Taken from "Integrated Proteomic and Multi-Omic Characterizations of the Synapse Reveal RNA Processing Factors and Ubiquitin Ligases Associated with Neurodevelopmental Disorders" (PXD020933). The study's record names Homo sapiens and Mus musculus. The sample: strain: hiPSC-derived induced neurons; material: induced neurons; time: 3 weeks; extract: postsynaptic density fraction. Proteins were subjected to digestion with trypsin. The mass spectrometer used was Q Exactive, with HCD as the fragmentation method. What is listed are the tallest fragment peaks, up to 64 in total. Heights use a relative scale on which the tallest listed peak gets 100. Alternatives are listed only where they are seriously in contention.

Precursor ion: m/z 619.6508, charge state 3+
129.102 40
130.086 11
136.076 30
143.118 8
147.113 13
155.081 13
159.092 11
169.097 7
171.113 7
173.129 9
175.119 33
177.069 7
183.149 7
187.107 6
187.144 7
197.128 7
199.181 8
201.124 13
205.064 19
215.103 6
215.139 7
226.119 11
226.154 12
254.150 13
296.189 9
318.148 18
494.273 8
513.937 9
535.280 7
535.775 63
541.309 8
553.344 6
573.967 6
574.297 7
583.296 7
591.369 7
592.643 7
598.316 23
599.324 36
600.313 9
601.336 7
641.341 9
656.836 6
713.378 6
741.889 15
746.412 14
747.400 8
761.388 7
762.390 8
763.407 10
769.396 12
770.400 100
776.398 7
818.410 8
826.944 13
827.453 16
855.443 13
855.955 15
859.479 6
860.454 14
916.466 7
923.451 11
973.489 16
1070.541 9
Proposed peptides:
#1 M[Oxidation]GIGGLDKEFSDIFRR	0.99
Elemental formula: C81H129N23O25S | Mass error: +3.0 ppm | Cleavages seen: 9 of 15 | Residues the ladder does not order: M1-G2, E9-D12, I13-R15
Ions assigned:
770.400	y13(2+)
599.324	y9(2+)
175.119	y1
598.316	p-CH4SO(3+)
205.064	b2
318.148	b3
827.453	y14(2+) isotope
741.889	y12(2+)
826.944	y14(2+)
254.150	b3-CH4SO
296.189	y4(2+)
513.937	y13(3+)
591.369	y4
761.388	y13-H2O(2+)
535.280	y8(2+)
776.398	y6-NH3
177.069	a2
713.378	y11(2+)
656.836	y10(2+)